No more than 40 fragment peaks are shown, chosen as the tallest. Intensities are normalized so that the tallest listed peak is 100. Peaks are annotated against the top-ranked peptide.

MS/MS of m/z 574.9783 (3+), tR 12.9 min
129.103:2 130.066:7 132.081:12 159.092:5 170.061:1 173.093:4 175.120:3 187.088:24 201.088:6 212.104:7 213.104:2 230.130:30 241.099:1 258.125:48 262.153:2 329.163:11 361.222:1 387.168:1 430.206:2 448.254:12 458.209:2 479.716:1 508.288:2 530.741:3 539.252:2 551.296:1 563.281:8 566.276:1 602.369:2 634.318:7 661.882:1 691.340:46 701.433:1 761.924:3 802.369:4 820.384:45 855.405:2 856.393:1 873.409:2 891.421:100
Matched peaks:
173.093	a2
175.120	y1
201.088	b2
508.288	y13+++
551.296	y14+++
602.369	y5
661.882	y11++
701.433	y6
761.924	y13++
ID: AEAEHQVEKVGKELR
Conf.: very likely
Other possibilities: nothing close
Chemical formula: C73H123N23O25 | Mass error: +4.1 ppm | Backbone bonds with an ion: 6 of 14 | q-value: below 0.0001 | Protein: Ketol-acid reductoisomerase (NADP(+)) (ilvC, A0A8S0XBV1) | Protein's organism: Acididesulfobacillus acetoxydans
Apparently also in the isolation window: AWAEGADSVSR (2+, m/z 574.77): b2 258.125, y2 262.153, b3 329.163, y3 361.222, y4 448.254, b4 458.209, y5 563.281, y6 634.318, y7 691.340, y8 820.384, y9 891.421

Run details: The biological material was derived from Acididesulfobacillus acetoxydans. Sample conditions: strain: DSM 29876; material: cells; medium: anoxic basal medium with glycerol and yeast extract; time: mid-exponential phase; treatment: nitrate as electron acceptor (20 mM nitrate). Digestion enzyme: trypsin. The mass spectrometer used was Orbitrap Exploris 480, with HCD as the fragmentation method.